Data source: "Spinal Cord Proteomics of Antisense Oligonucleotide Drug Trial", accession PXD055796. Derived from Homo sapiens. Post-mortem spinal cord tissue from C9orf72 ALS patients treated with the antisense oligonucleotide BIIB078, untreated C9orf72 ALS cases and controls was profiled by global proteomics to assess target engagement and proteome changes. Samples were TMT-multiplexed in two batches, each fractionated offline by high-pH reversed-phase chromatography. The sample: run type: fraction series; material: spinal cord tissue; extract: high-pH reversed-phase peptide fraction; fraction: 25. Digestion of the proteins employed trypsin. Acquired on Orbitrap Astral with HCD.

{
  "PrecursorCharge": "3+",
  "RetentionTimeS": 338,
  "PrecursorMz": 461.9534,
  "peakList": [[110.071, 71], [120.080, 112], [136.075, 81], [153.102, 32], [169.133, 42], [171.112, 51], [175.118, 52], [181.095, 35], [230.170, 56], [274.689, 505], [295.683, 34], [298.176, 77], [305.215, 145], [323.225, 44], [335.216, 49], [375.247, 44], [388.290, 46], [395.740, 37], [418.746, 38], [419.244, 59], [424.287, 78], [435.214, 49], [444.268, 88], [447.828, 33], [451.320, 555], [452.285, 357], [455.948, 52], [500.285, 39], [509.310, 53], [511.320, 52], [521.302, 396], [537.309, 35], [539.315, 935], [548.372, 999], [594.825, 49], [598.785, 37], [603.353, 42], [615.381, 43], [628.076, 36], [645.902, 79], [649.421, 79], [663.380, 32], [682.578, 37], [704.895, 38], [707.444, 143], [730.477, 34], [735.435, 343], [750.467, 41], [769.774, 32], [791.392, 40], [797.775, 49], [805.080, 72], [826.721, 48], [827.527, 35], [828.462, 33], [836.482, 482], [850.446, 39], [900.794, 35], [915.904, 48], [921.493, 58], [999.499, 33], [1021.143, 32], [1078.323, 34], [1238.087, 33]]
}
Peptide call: (+304.21)-FSPVTPK(+304.21) 95%
Explained intensity: 72%
Bond coverage: 5 of 6
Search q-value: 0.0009
Order taken from the database: P3-V4
Fragment matches: y2 at 548.372; b2 at 539.315; y1 at 451.320; y2++ at 274.689; b5 at 836.482; b2-H2O at 521.302; b1 at 452.285; b4 at 735.435; tag ion at 305.215; a4 at 707.444; imm F at 120.080; y3 at 649.421; a1 at 424.287; internal PVT at 298.176; a2 at 511.320; parent-H2O+++ at 455.948; y5-H2O at 827.527; y4-H2O at 730.477